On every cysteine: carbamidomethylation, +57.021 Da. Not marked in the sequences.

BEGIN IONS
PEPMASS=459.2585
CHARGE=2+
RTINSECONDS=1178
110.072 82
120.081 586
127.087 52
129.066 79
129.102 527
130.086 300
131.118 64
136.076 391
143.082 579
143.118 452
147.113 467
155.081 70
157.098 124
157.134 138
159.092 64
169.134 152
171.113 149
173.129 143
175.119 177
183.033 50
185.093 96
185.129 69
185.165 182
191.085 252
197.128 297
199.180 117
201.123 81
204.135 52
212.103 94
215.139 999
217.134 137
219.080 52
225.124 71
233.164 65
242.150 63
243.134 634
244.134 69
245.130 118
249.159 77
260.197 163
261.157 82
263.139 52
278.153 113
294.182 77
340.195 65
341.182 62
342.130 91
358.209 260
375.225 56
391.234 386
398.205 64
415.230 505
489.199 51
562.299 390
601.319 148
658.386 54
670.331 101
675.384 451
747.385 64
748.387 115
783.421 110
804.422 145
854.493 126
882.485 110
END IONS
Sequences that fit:
1) LEIFGPNK 50%
2) IEIFGPNK 50%
The I/L forms fit the peaks equally well.
Observed mass: 916.502 Da
Annotated peaks for the first candidate: imm(F) (120.08), int GP-CO (127.09), y1-H2O (129.10), y1-NH3 (130.09), y1 (147.11), int GP (155.08), int PN (212.10), a2 (215.14), b2-H2O (225.12), b2 (243.13), y2 (261.16), y3-H2O (340.20), y3-NH3 (341.18), y3 (358.21), y4-NH3 (398.21), y4 (415.23), y5 (562.30), y6 (675.38), y7 (804.42)

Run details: The proteins had been digested by trypsin. These spectra were measured on Q Exactive.